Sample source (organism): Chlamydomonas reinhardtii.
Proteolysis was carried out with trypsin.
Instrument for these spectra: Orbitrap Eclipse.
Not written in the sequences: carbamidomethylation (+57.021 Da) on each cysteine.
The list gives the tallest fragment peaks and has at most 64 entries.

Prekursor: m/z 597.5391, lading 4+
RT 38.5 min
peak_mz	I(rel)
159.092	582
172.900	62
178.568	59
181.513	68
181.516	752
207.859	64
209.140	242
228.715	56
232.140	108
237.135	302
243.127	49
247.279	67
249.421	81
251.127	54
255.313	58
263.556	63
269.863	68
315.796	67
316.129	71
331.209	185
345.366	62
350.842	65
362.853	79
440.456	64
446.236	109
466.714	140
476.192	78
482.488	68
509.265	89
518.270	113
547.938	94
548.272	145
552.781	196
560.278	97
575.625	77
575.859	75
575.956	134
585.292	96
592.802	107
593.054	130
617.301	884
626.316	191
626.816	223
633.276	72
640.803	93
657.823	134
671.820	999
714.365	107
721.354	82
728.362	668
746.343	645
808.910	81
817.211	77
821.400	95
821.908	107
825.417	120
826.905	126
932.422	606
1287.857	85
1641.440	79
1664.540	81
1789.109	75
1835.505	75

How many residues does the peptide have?
Length: 21 residues.

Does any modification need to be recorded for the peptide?
Nope.

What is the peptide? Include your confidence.
1. HVLAGRGDQTCFIWEGNDVGR (confidence 0.99)

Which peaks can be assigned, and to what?
232.140 y2; 331.209 y3; 446.236 y4; 560.278 y5; 617.301 y6; 746.343 y7; 932.422 y8; 466.714 y8²⁺; 237.135 b2; 518.270 b10²⁺; 671.820 b12²⁺; 728.362 b13²⁺; 821.400 b14²⁺; 547.938 b14³⁺; 509.265 b10-H2O²⁺; 209.140 a2; 316.129 internal WE; 159.092 imm. W; 548.272 b14³⁺ M+1; 821.908 b14²⁺ M+1

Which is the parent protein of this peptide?
acetate--CoA ligase (CHLRE_01g055408v5, A8JCQ8), residues 130 to 150.

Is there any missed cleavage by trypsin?
Number missed: 1, directly after R6.